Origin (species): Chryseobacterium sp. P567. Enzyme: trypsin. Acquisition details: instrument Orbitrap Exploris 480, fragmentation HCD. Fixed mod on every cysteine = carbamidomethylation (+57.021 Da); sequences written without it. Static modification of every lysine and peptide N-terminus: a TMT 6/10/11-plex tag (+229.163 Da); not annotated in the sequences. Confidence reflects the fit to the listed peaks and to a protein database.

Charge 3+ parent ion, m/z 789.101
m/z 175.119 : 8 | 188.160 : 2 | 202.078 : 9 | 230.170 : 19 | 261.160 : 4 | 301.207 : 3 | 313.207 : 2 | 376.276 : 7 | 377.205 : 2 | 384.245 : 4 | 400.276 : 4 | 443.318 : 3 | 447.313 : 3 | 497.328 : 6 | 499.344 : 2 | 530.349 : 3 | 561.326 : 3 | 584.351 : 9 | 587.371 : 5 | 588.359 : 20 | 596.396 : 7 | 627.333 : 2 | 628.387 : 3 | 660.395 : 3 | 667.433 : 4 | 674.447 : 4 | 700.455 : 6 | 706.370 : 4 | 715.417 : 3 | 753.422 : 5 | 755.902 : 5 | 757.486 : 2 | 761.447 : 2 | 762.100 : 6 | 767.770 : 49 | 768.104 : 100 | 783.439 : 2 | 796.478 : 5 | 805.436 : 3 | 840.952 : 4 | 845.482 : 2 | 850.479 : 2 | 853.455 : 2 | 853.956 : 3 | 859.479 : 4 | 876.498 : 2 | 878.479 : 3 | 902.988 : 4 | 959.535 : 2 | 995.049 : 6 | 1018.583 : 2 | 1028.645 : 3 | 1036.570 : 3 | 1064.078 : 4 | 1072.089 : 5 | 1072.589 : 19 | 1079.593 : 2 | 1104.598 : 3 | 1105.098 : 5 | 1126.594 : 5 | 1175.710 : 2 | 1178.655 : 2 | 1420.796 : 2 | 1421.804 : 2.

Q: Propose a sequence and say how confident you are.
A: M(+15.99)AIVAENTDFSKPVNVR (firm, 99%)

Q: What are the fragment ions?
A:
m/z 175.12: y1
m/z 584.35: y5
m/z 1028.65: y7
m/z 1175.71: y8
m/z 588.36: y8²⁺
m/z 753.42: y11²⁺
m/z 853.46: y13²⁺
m/z 902.99: y14²⁺
m/z 959.54: y15²⁺
m/z 995.05: y16²⁺
m/z 377.21: b1
m/z 561.33: b3
m/z 660.40: b4
m/z 384.25: b2-CH4SO
m/z 497.33: b3-CH4SO
m/z 596.40: b4-CH4SO
m/z 667.43: b5-CH4SO
m/z 796.48: b6-CH4SO
m/z 1126.59: b9-CH4SO
m/z 767.77: precursor-CH4SO³⁺
m/z 230.17: tag ion
m/z 768.10: precursor-CH4SO³⁺ iso1
m/z 853.96: y13²⁺ iso1

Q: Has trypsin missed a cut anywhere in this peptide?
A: Zero missed sites.

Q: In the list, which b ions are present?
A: b1, b3 and b4.

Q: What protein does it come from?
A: GTP cyclohydrolase-2 (ribA, A0A1Z3W7M4, Chryseobacterium indologenes), residues 33 to 49; it is shared, with other genes numbering 1.